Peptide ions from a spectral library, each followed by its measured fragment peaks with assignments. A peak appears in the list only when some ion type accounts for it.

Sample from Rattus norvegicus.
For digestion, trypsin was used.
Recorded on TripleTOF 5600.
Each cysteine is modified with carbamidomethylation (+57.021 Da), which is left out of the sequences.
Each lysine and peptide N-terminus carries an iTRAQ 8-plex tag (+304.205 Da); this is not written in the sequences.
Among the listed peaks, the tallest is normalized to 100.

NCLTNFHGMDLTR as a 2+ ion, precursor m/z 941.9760
- 389.255, 100 y3
- 419.258, 50 b1
- 551.287, 30 a2
- 692.360, 33 b3
- 829.394, 40 y7
- 976.484, 39 y8
- 1090.501, 20 y9
Match confidence: 99%

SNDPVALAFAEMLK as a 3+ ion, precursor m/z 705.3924
- 191.117, 7 int. AF-CO
- 201.086, 7 int. AE
- 219.110, 10 int. AF
- 305.206, 5 cleaved tag
- 392.238, 6 b1
- 451.307, 33 y1
- 488.272, 3 b2-H2O
- 506.279, 10 b2
- 564.393, 20 y2
- 603.287, 8 b3-H2O
- 621.304, 100 b3
- 695.437, 9 y3
- 718.354, 11 b4
- 806.471, 3 y4-H2O
- 817.435, 7 b5
- 824.476, 5 y4
- 888.464, 33 b6
- 1001.554, 6 b7
- 1042.577, 4 y6
- 1072.604, 8 b8
Match confidence: 99%